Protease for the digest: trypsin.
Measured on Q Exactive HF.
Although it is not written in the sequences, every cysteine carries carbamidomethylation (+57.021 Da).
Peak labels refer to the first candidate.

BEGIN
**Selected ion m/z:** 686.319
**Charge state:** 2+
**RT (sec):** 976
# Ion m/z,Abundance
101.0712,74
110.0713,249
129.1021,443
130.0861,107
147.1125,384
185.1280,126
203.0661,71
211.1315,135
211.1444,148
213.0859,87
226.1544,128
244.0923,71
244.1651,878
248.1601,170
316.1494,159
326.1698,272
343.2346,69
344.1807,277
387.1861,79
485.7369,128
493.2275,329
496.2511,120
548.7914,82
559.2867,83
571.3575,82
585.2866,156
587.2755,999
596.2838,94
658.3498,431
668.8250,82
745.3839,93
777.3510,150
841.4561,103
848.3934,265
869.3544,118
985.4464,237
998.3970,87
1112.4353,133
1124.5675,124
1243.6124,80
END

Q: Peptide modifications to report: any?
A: The answer is no.

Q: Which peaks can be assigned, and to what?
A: 147.11 is y1 +K; 777.35 is y6; 848.39 is y7 +A; 985.45 is y8 +H; 493.23 is y8^2; 585.29 is y10^2 +LA; 203.07 is b2 +SD; 316.15 is b3 +L; 387.19 is b4 +A; 869.35 is b8; 998.40 is b9 +E; 1112.44 is b10 +N; 129.10 is y1-H2O; 130.09 is y1-NH3; 110.07 is imm(H)

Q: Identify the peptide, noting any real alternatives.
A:
  SDLAHACNENIK (0.99)